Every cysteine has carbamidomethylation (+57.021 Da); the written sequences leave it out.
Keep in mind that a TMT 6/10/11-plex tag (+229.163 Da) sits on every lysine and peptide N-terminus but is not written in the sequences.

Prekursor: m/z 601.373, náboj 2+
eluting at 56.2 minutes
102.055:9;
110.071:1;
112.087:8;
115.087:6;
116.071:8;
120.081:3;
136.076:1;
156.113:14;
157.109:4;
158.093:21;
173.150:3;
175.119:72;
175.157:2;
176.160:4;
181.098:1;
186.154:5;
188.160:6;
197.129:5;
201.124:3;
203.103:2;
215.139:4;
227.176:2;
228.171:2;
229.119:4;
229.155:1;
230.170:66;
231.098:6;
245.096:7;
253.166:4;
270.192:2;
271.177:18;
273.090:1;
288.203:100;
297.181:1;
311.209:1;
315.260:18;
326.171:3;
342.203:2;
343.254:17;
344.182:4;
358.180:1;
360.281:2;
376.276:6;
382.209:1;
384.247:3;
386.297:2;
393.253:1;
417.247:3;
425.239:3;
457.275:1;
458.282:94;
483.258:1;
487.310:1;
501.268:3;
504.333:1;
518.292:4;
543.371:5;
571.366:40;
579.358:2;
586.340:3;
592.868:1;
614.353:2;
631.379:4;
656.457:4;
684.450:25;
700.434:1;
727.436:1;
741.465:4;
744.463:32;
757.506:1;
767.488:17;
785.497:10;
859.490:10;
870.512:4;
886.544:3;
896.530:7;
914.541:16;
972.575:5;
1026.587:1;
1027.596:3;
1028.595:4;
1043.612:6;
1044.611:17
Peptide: IDILTELR
Posterior probability: 99%
Formula: C51[13C]4H97N12[15N]O16 | Intensity explained: 81% | Cleavages seen: 7 of 7 | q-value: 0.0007 | Source protein: Kinesin-like protein KIF2A (Kif2a, P28740) | Neutral mass: 1200.731 Da | Residues whose order the peaks leave open: none
Assigned peaks:
* 175.119 = y1
* 288.203 = y2
* 417.247 = y3
* 518.292 = y4
* 631.379 = y5
* 744.463 = y6
* 859.490 = y7
* 343.254 = b1
* 458.282 = b2
* 571.366 = b3
* 684.450 = b4
* 785.497 = b5
* 914.541 = b6
* 157.109 = y1-18
* 158.093 = y1-17
* 270.192 = y2-18
* 271.177 = y2-17
* 501.268 = y4-17
* 614.353 = y5-17
* 727.436 = y6-17
* 767.488 = b5-18
* 896.530 = b6-18
* 315.260 = a1
* 543.371 = a3
* 656.457 = a4
* 757.506 = a5
* 886.544 = a6
* 197.129 = internal-LT-18
* 201.124 = internal-DI-28
* 203.103 = internal-TE-28
* 215.139 = internal-LT
* 227.176 = internal-IL
* 229.119 = internal-DI
* 231.098 = internal-TE
* 326.171 = internal-LTE-18
* 342.203 = internal-DIL
* 344.182 = internal-LTE
* 102.055 = Imm-E
* 112.087 = Imm-R-17
* 230.170 = tag ion

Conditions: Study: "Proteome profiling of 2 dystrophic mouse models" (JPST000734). The sample is from Mus musculus. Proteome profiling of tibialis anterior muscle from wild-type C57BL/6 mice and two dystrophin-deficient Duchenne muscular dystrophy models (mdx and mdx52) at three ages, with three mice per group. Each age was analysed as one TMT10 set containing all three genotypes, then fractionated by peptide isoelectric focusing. Recorded for this sample: strain: C57BL/6 background; material: tibialis anterior muscle; health: mixed: healthy and Duchenne muscular dystrophy models; time: 80 weeks of age; multiplexed genotypes: wild type, mdx, mdx52 (3 mice each); fraction: IEF fraction 35. Proteins were subjected to digestion with trypsin. The spectra come from Q Exactive, and fragmentation was by HCD.